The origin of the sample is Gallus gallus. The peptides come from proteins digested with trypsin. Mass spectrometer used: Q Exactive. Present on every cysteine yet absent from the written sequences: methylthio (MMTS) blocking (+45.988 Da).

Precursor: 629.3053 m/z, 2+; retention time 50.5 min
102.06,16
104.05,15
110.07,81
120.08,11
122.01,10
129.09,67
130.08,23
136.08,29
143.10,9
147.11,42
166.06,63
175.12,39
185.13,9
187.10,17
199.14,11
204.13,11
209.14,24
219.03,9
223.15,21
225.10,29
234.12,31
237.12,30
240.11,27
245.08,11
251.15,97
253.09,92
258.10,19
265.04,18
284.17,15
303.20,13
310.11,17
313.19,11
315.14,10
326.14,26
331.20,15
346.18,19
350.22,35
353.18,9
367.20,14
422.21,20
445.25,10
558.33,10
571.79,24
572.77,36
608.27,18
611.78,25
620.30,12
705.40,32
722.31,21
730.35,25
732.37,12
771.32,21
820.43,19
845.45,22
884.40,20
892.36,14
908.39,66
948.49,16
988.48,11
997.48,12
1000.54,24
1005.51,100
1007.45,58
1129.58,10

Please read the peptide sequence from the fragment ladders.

Given a precursor m/z of 629.3053 and a charge of 2+, the neutral mass equals 1256.596 Da.

Take water plus a proton (19.018) as the start and read the y series from the C-terminus:
y1 175.12: +156.10 = R
y3 346.18: +171.06 = maybe G + N; order not shown
y4 445.25: +99.07 = V
y5 558.33: +113.08 = L/I
y6 705.40: +147.07 = F
y7 820.43: +115.03 = D
y8 948.49: +128.06 = Q
y9 1005.51: +57.02 = G
The last y ion falls 252.09 short of MH+, which corresponds to maybe D + H; order not shown

b series | from N-terminus | start H+ (1.007):
b2 253.09: +252.08 = maybe D + H; order not shown
b3 310.11: +57.02 = G

These steps get as far as [252.08]GQDFLV[171.06]R, leaving the gaps open. Each L may be isoleucine.

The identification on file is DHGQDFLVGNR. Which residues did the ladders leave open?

Gap 252.08 -> DH (252.086)
Gap 171.06 -> GN (171.064)
The whole peptide comes to 1256.590 Da, against 1256.596 measured.

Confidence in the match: 0.90
Labelled peaks:
H immonium: 110.07
F immonium: 120.08
y_1: 175.12
a_2: 225.10
b_2: 253.09
b_3: 310.11
y_3: 346.18
y_4: 445.25
y_5: 558.33
y_10^2: 571.79
prec-H2O^2: 620.30
y_6: 705.40
y_7: 820.43
y_8: 948.49
y_9-NH3: 988.48
y_9: 1005.51